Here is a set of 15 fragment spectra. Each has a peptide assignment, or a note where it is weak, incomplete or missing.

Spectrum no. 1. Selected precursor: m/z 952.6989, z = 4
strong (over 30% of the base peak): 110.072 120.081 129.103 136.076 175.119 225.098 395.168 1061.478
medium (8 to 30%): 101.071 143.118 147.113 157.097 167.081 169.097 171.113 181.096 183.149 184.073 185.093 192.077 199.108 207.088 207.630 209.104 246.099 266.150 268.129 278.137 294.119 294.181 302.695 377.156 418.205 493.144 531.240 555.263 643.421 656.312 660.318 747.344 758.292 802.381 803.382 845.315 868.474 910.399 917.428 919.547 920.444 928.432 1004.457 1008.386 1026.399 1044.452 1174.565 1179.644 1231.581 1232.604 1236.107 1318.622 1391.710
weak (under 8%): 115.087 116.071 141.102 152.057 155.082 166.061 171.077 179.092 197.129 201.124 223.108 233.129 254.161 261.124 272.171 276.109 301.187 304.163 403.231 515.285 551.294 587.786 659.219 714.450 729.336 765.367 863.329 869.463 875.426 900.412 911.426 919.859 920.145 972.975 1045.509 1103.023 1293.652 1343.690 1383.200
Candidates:
1. HSST[Phospho]PSVSYPTLPSRPGLPYPSTSGLGSNFTHNER (50%)
2. HSS[Phospho]TPSVSYPTLPSRPGLPYPSTSGLGSNFTHNER (45%)
The fragments leave the site open.
Peak identities (best match): 175.119 y1 +R, 304.163 y2 +E, 418.205 y3 +N, 555.263 y4 +H, 278.137 y4++, 656.312 y5 +T, 803.382 y6 +F, 917.428 y7 +N, 1004.457 y8 +S, 1061.478 y9 +G, 531.240 y9++, 1174.565 y10 +L, 587.786 y10++, 1231.581 y11 +G, 1318.622 y12 +S, 802.381 y15++ +PST, 1236.107 y23++, 1391.710 y26++ +PTL, 225.098 b2 +HS, 493.144 b4 +ST[Phospho], 863.329 b8, 1026.399 b9 +Y, 972.975 b18++, 1103.023 b20++ +PY, 900.412 y7-NH3, 1044.452 y9-NH3, 1383.200 y26-NH3++, 207.088 b2-H2O, 294.119 b3-H2O, 395.168 b4-H3PO4, 659.219 b6-H2O, 758.292 b7-H2O, 765.367 b8-H3PO4, 845.315 b8-H2O, 928.432 b9-H3PO4, 1008.386 b9-H2O, 143.118 int GL-CO, 155.082 int PG, 157.097 int PS-CO, 167.081 int PS-H2O, 171.113 int GL, 181.096 int PT-H2O, 185.093 int PS, 199.108 int PT, 233.129 int YP-CO, 254.161 int RP, 261.124 int YP, 110.072 Imm-H, 120.081 Imm-F, 136.076 Imm-Y

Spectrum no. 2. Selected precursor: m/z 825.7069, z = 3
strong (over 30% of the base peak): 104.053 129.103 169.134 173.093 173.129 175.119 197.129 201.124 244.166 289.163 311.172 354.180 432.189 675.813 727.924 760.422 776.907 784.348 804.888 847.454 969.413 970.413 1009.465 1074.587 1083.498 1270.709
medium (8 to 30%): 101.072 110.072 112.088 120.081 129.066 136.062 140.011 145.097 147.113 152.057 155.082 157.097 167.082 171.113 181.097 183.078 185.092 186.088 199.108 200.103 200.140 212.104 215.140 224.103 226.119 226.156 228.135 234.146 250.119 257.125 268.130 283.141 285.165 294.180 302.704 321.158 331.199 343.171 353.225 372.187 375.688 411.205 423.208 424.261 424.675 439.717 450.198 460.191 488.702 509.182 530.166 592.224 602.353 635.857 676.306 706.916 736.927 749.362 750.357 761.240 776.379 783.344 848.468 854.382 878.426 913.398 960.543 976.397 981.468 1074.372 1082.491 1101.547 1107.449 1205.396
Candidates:
1. RQS[Phospho]S[Phospho]AAGQAGMPVNLSGTGLTSPK (99%)
Peak identities: 147.113 y1 +K, 244.166 y2 +P, 331.199 y3 +S, 602.353 y6 +GLT, 760.422 y8 +GT, 847.454 y9 +S, 960.543 y10 +L, 1074.587 y11 +N, 1270.709 y13 +PV, 635.857 y13++, 285.165 b2 +RQ, 761.240 b6, 509.182 b9++ +GQA, 1074.372 b10 +G, 129.103 y1-H2O, 226.156 y2-H2O, 157.097 y3-H2O++, 592.224 b5-H3PO4, 424.675 b8-H3PO4++, 460.191 b9-H3PO4++, 976.397 b10-H3PO4, 488.702 b10-H3PO4++, 1107.449 b11-H3PO4, 200.103 int AAG, 257.125 int AGQ, 311.172 int PVN, 372.187 int NLSG, 101.072 Imm-Q, 104.053 Imm-M, 112.088 Imm-R-NH3

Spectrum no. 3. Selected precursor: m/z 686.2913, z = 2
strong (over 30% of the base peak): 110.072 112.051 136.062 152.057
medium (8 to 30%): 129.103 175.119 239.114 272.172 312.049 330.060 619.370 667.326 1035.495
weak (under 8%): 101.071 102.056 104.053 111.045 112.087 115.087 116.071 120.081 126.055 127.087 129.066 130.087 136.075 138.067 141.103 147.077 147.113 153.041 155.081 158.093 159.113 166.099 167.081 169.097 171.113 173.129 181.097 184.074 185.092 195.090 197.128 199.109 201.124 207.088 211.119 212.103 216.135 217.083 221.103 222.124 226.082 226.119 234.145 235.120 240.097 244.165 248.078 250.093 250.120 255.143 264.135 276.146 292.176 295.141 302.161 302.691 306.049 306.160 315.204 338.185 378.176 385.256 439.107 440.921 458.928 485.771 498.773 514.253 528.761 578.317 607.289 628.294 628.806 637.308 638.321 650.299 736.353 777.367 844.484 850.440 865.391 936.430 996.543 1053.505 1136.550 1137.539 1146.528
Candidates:
1. HTVAES[Phospho]PTYMR (99%)
Peak identities: 175.119 y1 +R, 306.160 y2 +M, 667.326 y5 +PTY, 239.114 b2 +HT, 338.185 b3 +V, 158.093 y1-NH3, 650.299 y5-NH3, 736.353 y6-H3PO4, 865.391 y7-H3PO4, 936.430 y8-H3PO4, 1035.495 y9-H3PO4, 1136.550 y10-H3PO4, 221.103 b2-H2O, 607.289 b6-H3PO4, 211.119 a2, 637.308 p-H3PO4++, 102.056 Imm-E, 104.053 Imm-M, 110.072 Imm-H, 112.087 Imm-R-NH3, 136.075 Imm-Y

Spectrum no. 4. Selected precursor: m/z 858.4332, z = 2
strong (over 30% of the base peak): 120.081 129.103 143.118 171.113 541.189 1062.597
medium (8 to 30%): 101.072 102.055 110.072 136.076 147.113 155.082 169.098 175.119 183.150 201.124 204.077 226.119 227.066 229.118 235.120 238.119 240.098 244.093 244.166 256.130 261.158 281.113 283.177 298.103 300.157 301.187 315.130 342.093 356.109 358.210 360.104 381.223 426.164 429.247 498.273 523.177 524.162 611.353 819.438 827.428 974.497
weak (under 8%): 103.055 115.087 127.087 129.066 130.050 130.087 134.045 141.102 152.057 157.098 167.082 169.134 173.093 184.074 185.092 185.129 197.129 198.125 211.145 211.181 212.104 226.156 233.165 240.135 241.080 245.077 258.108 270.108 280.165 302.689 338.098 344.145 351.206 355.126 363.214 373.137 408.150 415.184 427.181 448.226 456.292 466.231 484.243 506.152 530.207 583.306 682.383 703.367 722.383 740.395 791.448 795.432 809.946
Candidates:
1. [Gln->pyro-Glu]-QGEQDIPGLTDVVHPK (99%)
Peak identities: 147.113 y1 +K, 244.166 y2 +P, 381.223 y3 +H, 795.432 y7, 1062.597 y10 +PGL, 298.103 b3 +[Gln->pyro-Glu]-QGE, 426.164 b4 +Q, 541.189 b5 +D, 129.103 y1-H2O, 130.087 y1-NH3, 226.156 y2-H2O, 363.214 y3-H2O, 408.150 b4-H2O, 523.177 b5-H2O, 524.162 b5-NH3, 270.108 a3, 101.072 Imm-Q, 102.055 Imm-E, 110.072 Imm-H

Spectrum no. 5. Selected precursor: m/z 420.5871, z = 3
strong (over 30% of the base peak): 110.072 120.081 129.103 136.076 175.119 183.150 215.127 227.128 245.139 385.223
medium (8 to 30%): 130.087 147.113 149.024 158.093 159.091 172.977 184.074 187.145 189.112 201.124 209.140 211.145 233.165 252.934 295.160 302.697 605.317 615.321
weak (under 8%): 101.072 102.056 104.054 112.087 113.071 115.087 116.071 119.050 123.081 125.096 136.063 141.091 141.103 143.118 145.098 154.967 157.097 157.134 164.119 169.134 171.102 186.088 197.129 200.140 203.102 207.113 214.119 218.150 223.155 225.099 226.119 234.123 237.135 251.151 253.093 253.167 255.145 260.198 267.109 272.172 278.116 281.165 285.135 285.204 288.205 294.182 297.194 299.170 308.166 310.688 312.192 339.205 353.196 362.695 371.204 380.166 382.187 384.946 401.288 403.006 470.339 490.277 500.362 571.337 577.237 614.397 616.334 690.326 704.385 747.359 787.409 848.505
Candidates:
1. GVAAIAYNVLLR (99%)
Peak identities: 175.119 y1 +R, 288.205 y2 +L, 401.288 y3 +L, 500.362 y4 +V, 614.397 y5 +N, 848.505 y7 +AY, 157.097 b2 +GV, 299.170 b4 +AA, 158.093 y1-NH3, 281.165 b4-H2O, 129.103 a2, 200.140 a3, 112.087 Imm-R-NH3, 136.076 Imm-Y

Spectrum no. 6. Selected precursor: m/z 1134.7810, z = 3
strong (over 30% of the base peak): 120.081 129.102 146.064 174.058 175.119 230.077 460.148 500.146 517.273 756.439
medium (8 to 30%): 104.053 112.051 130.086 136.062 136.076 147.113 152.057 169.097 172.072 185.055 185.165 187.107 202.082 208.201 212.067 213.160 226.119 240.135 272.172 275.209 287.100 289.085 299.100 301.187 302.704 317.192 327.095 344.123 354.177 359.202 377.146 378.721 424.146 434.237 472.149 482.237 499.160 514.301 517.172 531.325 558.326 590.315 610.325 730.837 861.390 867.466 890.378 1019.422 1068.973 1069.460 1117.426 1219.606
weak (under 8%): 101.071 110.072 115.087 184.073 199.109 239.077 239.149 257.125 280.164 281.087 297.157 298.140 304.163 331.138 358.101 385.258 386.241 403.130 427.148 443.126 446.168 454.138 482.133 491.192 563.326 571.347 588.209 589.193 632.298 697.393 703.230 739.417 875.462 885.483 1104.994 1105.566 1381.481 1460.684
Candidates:
1. [Acetyl]-MDNGGFDGGFGAGGGDEGGFGS[Phospho]DGGGYEPQQQKK (90%)
Peak identities: 147.113 y1 +K, 275.209 y2 +K, 531.325 y4 +QQ, 756.439 y6 +PQ, 378.721 y6++, 885.483 y7 +E, 1105.566 y9 +GY, 1219.606 y11 +GG, 174.058 b1 +[Acetyl]-M, 289.085 b2 +D, 403.130 b3 +N, 460.148 b4 +G, 517.172 b5 +G, 129.102 y1-H2O, 130.086 y1-NH3, 385.258 y3-H2O, 386.241 y3-NH3, 514.301 y4-NH3, 739.417 y6-NH3, 867.466 y7-H2O, 434.237 y7-H2O++, 1460.684 y14-H3PO4, 730.837 y14-H3PO4++, 861.390 y17-H3PO4++, 1068.973 y22-H3PO4++, 443.126 b4-NH3, 499.160 b5-H2O, 500.146 b5-NH3, 146.064 a1, 172.072 int NG, 202.082 int DN-CO, 226.119 int PQ, 230.077 int DN, 257.125 int QQ, 287.100 int DNG, 344.123 int DNGG, 354.177 int PQQ, 377.146 int GGFD, 482.237 int PQQQ, 101.071 Imm-Q, 104.053 Imm-M, 120.081 Imm-F, 136.076 Imm-Y

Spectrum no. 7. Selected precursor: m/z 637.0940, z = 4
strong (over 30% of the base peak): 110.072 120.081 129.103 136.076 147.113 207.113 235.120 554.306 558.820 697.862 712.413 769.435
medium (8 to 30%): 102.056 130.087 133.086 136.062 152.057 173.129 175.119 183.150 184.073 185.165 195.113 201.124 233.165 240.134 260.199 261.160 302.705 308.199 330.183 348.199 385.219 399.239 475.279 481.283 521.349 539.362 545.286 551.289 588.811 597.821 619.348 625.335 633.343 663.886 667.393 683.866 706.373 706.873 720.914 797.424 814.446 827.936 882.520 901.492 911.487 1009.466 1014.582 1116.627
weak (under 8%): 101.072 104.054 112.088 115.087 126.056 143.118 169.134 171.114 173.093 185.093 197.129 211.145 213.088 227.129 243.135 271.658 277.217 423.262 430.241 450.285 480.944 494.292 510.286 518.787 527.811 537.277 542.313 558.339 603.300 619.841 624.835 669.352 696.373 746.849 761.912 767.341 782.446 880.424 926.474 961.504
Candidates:
1. KQS[Phospho]ITELELPPIPHLPNKSPAR (60%)
2. KQSIT[Phospho]ELELPPIPHLPNKSPAR (40%)
The fragments leave the site open.
Peak identities (best match): 175.119 y1 +R, 430.241 y4 +SPA, 558.339 y5 +K, 769.435 y7 +PN, 385.219 y7++, 882.520 y8 +L, 510.286 y9++ +H, 1116.627 y10 +P, 558.820 y10++, 663.886 y12++ +PI, 712.413 y13++ +P, 475.279 y13+++, 767.341 b6, 880.424 b7 +L, 1009.466 b8 +E, 625.335 b16+++, 207.113 y4-NH3++, 240.134 b2-NH3, 120.081 b2-H2O++, 669.352 b6-H3PO4, 782.446 b7-H3PO4, 911.487 b8-H3PO4, 706.373 b12-H2O++, 308.199 int LPP, 542.313 int PPIPH, 101.072 Imm-Q, 102.056 Imm-E, 110.072 Imm-H, 112.088 Imm-R-NH3, 706.873 b12-H2O++ isotope

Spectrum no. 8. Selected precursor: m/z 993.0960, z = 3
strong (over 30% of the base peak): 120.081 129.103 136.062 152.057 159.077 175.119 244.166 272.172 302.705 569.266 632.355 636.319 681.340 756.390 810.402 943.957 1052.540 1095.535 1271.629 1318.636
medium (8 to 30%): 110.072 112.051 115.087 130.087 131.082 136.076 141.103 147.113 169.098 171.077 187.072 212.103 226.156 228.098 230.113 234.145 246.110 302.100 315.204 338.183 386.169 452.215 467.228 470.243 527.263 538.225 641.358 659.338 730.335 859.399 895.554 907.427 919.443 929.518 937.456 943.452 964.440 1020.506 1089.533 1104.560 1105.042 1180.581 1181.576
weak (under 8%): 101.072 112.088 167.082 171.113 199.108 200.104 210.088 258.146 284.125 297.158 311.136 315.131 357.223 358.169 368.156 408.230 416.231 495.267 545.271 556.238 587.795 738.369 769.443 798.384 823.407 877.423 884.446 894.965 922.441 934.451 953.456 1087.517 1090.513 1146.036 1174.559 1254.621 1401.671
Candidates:
1. SASGTST[Phospho]PNSGSSRPAT[Phospho]PPLGPVEDEYR (15%)
2. SASGTST[Phospho]PNS[Phospho]GSSRPATPPLGPVEDEYR (10%)
3. SASGTST[Phospho]PNSGSS[Phospho]RPATPPLGPVEDEYR (10%)
4. SASGTST[Phospho]PNSGS[Phospho]SRPATPPLGPVEDEYR (5%)
5. other (60%)
The fragments leave the site open.
Peak identities (best match): 175.119 y1 +R, 338.183 y2 +Y, 467.228 y3 +E, 907.427 y7, 964.440 y8 +G, 1174.559 y10 +PL, 587.795 y10++, 1271.629 y11 +P, 636.319 y11++, 159.077 b2 +SA, 246.110 b3 +S, 1254.621 y11-NH3, 228.098 b3-H2O, 386.169 b5-H2O, 131.082 a2, 112.088 Imm-R-NH3, 136.076 Imm-Y

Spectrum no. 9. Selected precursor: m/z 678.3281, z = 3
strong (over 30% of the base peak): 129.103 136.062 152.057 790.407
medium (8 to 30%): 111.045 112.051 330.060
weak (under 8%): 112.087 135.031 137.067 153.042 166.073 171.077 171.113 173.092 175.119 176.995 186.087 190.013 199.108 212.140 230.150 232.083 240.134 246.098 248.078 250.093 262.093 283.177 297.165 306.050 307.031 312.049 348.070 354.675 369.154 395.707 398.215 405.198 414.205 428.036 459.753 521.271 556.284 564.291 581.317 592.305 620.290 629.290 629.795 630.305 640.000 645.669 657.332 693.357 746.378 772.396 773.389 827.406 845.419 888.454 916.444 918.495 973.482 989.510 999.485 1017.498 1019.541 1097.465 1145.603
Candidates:
1. RS[Phospho]ATGTTSTATKPTASSATR (55%)
2. RSAT[Phospho]GTTSTATKPTASSATR (15%)
3. RSATGT[Phospho]TSTATKPTASSATR (10%)
4. RSATGTTS[Phospho]TATKPTASSATR (10%)
The fragments leave the site open.
Peak identities (best match): 175.119 y1 +R, 521.271 y5, 592.305 y6 +A, 693.357 y7 +T, 790.407 y8 +P, 395.707 y8++, 918.495 y9 +K, 459.753 y9++, 1019.541 y10 +T, 772.396 y8-H2O, 773.389 y8-NH3, 297.165 b3-H3PO4, 398.215 b4-H3PO4, 556.284 b6-H3PO4, 657.332 b7-H3PO4, 369.154 b7-H2O++, 845.419 b9-H3PO4, 916.444 b10-H3PO4, 1017.498 b11-H3PO4, 1097.465 b11-H2O, 1145.603 b12-H3PO4, 645.669 p-H3PO4+++, 112.087 Imm-R-NH3

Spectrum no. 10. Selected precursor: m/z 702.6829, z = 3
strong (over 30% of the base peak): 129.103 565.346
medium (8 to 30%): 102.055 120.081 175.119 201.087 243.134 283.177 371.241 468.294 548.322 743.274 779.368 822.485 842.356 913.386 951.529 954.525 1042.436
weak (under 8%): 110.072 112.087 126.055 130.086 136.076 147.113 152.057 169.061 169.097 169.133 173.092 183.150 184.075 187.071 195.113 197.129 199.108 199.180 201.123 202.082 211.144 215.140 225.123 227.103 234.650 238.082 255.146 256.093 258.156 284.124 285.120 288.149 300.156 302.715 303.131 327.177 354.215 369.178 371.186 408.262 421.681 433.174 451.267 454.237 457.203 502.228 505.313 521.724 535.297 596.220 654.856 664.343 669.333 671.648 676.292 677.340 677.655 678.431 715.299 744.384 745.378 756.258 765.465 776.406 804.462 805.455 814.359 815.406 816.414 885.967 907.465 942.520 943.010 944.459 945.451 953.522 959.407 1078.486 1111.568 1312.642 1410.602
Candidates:
1. RTS[Phospho]NGFVAELEGSLPPPVR (90%)
2. RT[Phospho]SNGFVAELEGSLPPPVR (5%)
The fragments leave the site open.
Peak identities (best match): 175.119 y1 +R, 371.241 y3 +PV, 468.294 y4 +P, 234.650 y4++, 565.346 y5 +P, 283.177 y5++, 678.431 y6 +L, 765.465 y7 +S, 822.485 y8 +G, 951.529 y9 +E, 258.156 b2 +RT, 596.220 b5 +S[Phospho]NG, 842.356 b7 +FV, 421.681 b7++, 913.386 b8 +A, 457.203 b8++, 1042.436 b9 +E, 521.724 b9++, 354.215 y3-NH3, 451.267 y4-NH3, 548.322 y5-NH3, 805.455 y8-NH3, 327.177 b3-H3PO4, 744.384 b7-H3PO4, 944.459 b9-H3PO4, 1410.602 b13-H2O, 814.359 a7, 169.061 int EG-H2O, 169.133 int PV-CO, 173.092 int AE-CO, 183.150 int LP-CO, 187.071 int EG, 195.113 int PP, 197.129 int PV, 201.087 int AE, 201.123 int SL, 211.144 int LP, 215.140 int EL-CO, 225.123 int EL-H2O, 243.134 int EL, 300.156 int VAE, 102.055 Imm-E, 112.087 Imm-R-NH3, 120.081 Imm-F

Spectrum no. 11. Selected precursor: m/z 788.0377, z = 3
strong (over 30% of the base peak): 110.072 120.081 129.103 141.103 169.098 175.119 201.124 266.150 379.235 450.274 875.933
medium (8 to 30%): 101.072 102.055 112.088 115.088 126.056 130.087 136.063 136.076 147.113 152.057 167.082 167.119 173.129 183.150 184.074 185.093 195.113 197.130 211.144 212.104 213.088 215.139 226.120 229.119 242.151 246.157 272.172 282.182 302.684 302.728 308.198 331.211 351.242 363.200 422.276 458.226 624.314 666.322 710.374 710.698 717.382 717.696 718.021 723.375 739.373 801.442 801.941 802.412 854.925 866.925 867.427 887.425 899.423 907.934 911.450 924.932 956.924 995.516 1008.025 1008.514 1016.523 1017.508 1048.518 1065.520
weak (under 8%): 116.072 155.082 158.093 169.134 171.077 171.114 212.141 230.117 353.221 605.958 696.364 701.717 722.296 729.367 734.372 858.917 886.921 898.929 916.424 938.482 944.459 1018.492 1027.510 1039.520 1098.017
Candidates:
1. APPLAPPGSGRPSTRQS[Phospho]M[Oxidation]DTSR (35%)
2. APPLAPPGSGRPS[Phospho]TRQSM[Oxidation]DTSR (25%)
3. APPLAPPGS[Phospho]GRPSTRQSM[Oxidation]DTSR (15%)
4. APPLAPPGSGRPST[Phospho]RQSM[Oxidation]DTSR (15%)
5. other (10%)
The fragments leave the site open.
Peak identities (best match): 175.119 y1 +R, 363.200 y3 +TS, 956.924 y17++, 169.098 b2 +AP, 266.150 b3 +P, 379.235 b4 +L, 450.274 b5 +A, 158.093 y1-NH3, 907.934 y17-H3PO4++, 1048.518 y20-H3PO4++, 141.103 a2, 351.242 a4, 422.276 a5, 282.182 int PLA, 308.198 int PPL, 101.072 Imm-Q, 112.088 Imm-R-NH3

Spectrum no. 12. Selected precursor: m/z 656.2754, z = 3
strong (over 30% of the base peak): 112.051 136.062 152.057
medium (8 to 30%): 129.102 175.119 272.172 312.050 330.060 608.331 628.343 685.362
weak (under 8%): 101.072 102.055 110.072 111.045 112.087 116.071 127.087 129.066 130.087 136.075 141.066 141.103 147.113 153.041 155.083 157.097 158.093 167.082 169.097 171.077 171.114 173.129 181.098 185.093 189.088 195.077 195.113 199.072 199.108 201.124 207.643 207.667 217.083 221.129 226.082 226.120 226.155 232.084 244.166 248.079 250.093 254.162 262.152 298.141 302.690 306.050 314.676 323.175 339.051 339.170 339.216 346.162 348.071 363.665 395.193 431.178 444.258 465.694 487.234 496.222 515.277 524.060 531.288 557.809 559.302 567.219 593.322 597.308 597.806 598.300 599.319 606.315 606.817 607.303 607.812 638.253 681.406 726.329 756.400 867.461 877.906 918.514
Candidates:
1. EGHNEAGTTSEAGPSLS[Phospho]SR (60%)
2. EGHNEAGTTSEAGPS[Phospho]LSSR (25%)
3. EGHNEAGTTSEAGPSLSS[Phospho]R (5%)
The fragments leave the site open.
Peak identities (best match): 175.119 y1 +R, 262.152 y2 +S, 726.329 y6, 363.665 y6++, 567.219 b5, 638.253 b6 +A, 158.093 y1-NH3, 444.258 y4-H3PO4, 531.288 y5-H3PO4, 628.343 y6-H3PO4, 314.676 y6-H3PO4++, 685.362 y7-H3PO4, 756.400 y8-H3PO4, 102.055 a1, 110.072 Imm-H, 112.087 Imm-R-NH3

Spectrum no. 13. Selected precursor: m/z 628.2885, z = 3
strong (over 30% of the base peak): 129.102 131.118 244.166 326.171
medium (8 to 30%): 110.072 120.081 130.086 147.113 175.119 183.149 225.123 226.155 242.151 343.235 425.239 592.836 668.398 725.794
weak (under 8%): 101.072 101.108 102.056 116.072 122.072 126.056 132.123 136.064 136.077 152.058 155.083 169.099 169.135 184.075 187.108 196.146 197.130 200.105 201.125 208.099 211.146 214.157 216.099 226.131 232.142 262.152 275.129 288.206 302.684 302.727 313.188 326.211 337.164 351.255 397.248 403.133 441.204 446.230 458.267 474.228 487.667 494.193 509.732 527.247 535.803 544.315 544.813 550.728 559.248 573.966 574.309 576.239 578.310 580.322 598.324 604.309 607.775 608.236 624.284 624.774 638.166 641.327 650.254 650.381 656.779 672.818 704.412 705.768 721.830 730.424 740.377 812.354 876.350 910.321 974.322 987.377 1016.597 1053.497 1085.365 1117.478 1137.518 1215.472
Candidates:
1. LQAQHHS[Phospho]M[Oxidation]ADPLDVPK (99%)
Peak identities: 147.113 y1 +K, 244.166 y2 +P, 343.235 y3 +V, 458.267 y4 +D, 668.398 y6 +PL, 242.151 b2 +LQ, 313.188 b3 +A, 578.310 b5 +QH, 550.728 b9++, 1215.472 b10 +D, 608.236 b10++, 129.102 y1-H2O, 130.086 y1-NH3, 226.155 y2-H2O, 326.211 y3-NH3, 576.239 y10-NH3++, 672.818 y12-H3PO4++, 812.354 y14-H2O++, 225.123 b2-NH3, 1117.478 b10-H3PO4, 559.248 b10-H3PO4++, 607.775 b11-H3PO4++, 721.830 b13-H3PO4++, 214.157 a2, 169.135 int VP-CO, 183.149 int PL-CO, 197.130 int VP, 200.105 int QA, 211.146 int PL, 326.171 int DPL, 337.164 int AQH, 425.239 int PLDV, 101.072 Imm-Q, 101.108 Imm-K, 110.072 Imm-H

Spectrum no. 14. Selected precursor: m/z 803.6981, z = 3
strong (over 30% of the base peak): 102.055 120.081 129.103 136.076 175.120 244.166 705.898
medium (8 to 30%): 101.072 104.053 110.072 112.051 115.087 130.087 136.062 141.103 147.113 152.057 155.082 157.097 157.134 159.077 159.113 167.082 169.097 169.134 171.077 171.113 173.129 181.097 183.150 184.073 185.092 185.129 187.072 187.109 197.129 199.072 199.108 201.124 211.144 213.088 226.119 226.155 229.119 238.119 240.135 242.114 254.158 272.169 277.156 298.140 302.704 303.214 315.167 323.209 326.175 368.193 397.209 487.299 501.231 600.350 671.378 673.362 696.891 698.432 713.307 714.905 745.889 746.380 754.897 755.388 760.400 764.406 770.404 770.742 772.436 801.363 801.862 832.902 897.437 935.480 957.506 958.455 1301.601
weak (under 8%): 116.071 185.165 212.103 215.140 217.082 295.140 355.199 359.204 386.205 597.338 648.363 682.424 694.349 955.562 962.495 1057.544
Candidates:
1. GEKADPDIAIDEVS[Phospho]ESGEPSRK (95%)
Peak identities: 147.113 y1 +K, 303.214 y2 +R, 487.299 y4 +PS, 673.362 y6 +GE, 760.400 y7 +S, 187.072 b2 +GE, 315.167 b3 +K, 386.205 b4 +A, 501.231 b5 +D, 713.307 b7 +PD, 897.437 b9 +IA, 129.103 y1-H2O, 130.087 y1-NH3, 958.455 y9-H3PO4, 1057.544 y10-H3PO4, 1301.601 y12-H3PO4, 298.140 b3-NH3, 368.193 b4-H2O, 185.092 b4-NH3++, 242.114 b5-H2O++, 159.077 a2, 102.055 Imm-E

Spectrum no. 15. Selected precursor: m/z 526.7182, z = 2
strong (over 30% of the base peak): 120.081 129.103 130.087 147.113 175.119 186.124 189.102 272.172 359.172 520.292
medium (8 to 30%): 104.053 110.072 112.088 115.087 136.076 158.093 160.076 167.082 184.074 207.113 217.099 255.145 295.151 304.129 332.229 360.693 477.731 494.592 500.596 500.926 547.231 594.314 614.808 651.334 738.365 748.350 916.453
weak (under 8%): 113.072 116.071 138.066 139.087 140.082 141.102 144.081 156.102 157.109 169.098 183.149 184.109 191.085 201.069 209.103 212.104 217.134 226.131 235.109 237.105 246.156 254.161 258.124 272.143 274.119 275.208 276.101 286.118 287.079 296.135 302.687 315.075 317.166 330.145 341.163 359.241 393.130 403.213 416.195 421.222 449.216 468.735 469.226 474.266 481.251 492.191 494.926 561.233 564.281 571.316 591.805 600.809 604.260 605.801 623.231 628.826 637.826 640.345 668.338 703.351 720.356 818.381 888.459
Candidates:
1. S[Phospho]FSMGMGKK (99%)
Peak identities: 147.113 y1 +K, 275.208 y2 +K, 332.229 y3 +G, 520.292 y5 +GM, 651.334 y6 +M, 738.365 y7 +S, 315.075 b2 +S[Phospho]F, 129.103 y1-H2O, 130.087 y1-NH3, 720.356 y7-H2O, 217.099 b2-H3PO4, 304.129 b3-H3PO4, 492.191 b5-H3PO4, 623.231 b6-H3PO4, 287.079 a2, 477.731 p-H3PO4++, 276.101 int SMG, 317.166 int MGK, 104.053 Imm-M, 120.081 Imm-F

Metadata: Origin (species): Neurospora crassa. Mycelia lysed, reduced, alkylated, trypsin digested, C18 desalted; 200 µg peptides enriched for phosphopeptides by Fe3+-NTA IMAC; label-free LC-MS/MS on Q Exactive (HF) for global and phospho-proteome. The enzyme used for digestion was trypsin.